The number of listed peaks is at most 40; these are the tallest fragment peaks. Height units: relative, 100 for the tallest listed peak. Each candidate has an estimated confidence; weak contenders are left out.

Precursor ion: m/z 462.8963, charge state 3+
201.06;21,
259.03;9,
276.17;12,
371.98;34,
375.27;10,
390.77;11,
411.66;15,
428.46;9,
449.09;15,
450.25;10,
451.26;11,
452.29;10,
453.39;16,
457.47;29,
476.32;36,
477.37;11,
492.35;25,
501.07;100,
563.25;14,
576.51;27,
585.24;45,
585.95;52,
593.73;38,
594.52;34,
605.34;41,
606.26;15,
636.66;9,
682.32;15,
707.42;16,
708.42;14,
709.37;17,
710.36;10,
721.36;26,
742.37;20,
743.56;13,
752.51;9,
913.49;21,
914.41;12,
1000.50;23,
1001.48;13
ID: SLWSGNHETVTR (confidence 99%)
PTMs: none; Formula: C59H91N19O20; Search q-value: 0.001; Observed mass: 1385.667 Da; Order not shown by the fragments: S1-L2, G5-N6, T11-R12
Ion assignments: 276.17 [y2 +TR] | 375.27 [y3 +V] | 476.32 [y4 +T] | 605.34 [y5 +E] | 742.37 [y6 +H] | 371.98 [y6++] | 913.49 [y8 +GN] | 457.47 [y8++] | 1000.50 [y9 +S] | 501.07 [y9++] | 593.73 [y10++ +W] | 201.06 [b2 +SL] | 477.37 [y4 isotope] | 606.26 [y5 isotope] | 914.41 [y8 isotope] | 1001.48 [y9 isotope]

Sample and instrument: Species: Arabidopsis thaliana. Conditions of this sample: genotype: DCS6 overexpression (YFP tag); treatment: immunoprecipitation bait DCS6 (YFP tag). For digestion, trypsin was used. Spectra were recorded on Orbitrap Fusion using HCD fragmentation. Fragments were measured at unit resolution, so match them within 0.5 m/z.